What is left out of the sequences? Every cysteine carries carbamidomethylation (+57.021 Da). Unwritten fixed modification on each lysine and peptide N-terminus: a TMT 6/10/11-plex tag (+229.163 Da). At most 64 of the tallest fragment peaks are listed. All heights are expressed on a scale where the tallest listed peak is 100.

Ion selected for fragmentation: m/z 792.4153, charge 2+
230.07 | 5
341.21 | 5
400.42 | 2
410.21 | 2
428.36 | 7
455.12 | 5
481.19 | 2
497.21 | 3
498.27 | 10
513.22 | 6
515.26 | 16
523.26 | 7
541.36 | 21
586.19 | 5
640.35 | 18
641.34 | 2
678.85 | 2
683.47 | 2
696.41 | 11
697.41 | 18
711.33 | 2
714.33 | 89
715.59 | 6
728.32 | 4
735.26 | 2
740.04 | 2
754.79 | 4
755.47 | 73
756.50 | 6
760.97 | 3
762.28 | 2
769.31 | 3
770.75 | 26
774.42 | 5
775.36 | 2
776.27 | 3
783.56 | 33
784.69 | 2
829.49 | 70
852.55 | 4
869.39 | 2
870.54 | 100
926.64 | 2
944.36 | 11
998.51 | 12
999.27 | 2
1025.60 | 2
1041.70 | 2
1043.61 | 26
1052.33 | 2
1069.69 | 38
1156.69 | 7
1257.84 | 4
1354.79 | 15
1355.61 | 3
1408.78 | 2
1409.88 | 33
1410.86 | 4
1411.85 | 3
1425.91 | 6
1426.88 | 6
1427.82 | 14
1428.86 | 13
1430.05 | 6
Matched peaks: b2-H2O = 410.21 | b2 = 428.36 | y4-H2O = 497.21 | y4-NH3 = 498.27 | y4 = 515.26 | b3-H2O = 523.26 | b3 = 541.36 | y5 = 586.19 | b4 = 640.35 | b4 iso1 = 641.34 | y6-H2O = 696.41 | y6-NH3 = 697.41 | y6 = 714.33 | b5 = 755.47 | b5 iso1 = 756.50 | prec-H2O++ = 783.56 | y7 = 829.49 | b6-H2O = 852.55 | b6 = 870.54 | y8 = 944.36 | b7 = 998.51 | y9-H2O = 1025.60 | a8 = 1041.70 | y9 = 1043.61 | b8 = 1069.69 | y10 = 1156.69 | y11 = 1257.84 | b11 = 1409.88 | b11 iso1 = 1410.86
Suggested sequence: PTIVDDQAPQDR
Reliability: 99%
Mods: only the fixed ones; Elemental formula: C64[13C]4H111N18[15N]O24; Calculated monoisotopic mass: 1582.8154 Da; Backbone bonds with an ion: 9 of 11; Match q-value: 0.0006; Organism: Paratrimastix pyriformis; Precursor neutral mass: 1582.816 Da; Stretches of unproven order: P9-D11

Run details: This one is from Paratrimastix pyriformis. Conditions of this sample: material: cells; tmt channels: differential centrifugation subcellular fractions (LOPIT). The peptides result from digestion with trypsin. How were the spectra acquired? On Orbitrap Fusion, using CID. Fragment masses are of low resolution, good to about 0.5 m/z.